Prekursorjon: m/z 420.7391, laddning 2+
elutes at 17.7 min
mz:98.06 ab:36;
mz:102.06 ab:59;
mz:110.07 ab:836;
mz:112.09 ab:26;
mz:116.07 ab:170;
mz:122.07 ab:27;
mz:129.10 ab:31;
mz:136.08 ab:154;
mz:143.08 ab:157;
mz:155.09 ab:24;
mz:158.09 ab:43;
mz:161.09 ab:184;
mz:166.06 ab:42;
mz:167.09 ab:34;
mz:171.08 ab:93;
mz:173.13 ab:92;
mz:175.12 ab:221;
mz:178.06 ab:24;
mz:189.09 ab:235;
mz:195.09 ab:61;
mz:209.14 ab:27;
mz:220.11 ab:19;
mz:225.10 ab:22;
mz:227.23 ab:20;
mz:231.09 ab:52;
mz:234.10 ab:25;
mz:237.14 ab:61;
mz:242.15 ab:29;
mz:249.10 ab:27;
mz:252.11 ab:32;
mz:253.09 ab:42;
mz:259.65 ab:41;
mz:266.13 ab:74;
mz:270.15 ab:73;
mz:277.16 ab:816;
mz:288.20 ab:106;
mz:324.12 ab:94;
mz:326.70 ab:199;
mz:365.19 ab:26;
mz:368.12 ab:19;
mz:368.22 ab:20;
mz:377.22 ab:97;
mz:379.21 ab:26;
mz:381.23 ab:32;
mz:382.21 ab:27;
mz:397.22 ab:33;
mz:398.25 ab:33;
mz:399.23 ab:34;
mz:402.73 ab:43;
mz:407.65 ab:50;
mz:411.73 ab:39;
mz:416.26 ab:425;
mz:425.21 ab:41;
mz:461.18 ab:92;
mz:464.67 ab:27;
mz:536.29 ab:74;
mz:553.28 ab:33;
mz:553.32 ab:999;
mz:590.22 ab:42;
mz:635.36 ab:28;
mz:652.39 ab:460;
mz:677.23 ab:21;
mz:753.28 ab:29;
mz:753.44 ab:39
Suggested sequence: STVHQIR (99%)
Mods: none | Elemental formula: C35H61N13O11 | Share of listed intensity explained: 77% | Cleavages seen: 6 of 6 | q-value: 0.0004 | Measured neutral mass: 839.464 Da | Cleavage: one end was not made by the enzyme
Annotation: imm H 110.07, imm R-NH3 112.09, y1-NH3 158.09, a2 161.09, b2-H2O 171.08, y1 175.12, b2 189.09, internal VH-CO 209.14, internal VH 237.14, internal QI 242.15, internal HQ 266.13, b3-H2O 270.15, y4^2 277.16, y2 288.20, y5^2 326.70, internal VHQ 365.19, y6-H2O^2 368.22, y6^2 377.22, internal HQI 379.21, a4 397.22, y3-H2O 398.25, y3-NH3 399.23, precursor-H2O^2 411.73, y3 416.26, b4 425.21, y4-NH3 536.29, b5 553.28, y4 553.32, y5-NH3 635.36, y5 652.39, y6 753.44

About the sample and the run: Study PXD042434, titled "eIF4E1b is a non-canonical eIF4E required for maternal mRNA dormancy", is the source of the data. Organism(s): Danio rerio. Peptides were generated by digestion with trypsin. Precursors were fragmented using HCD.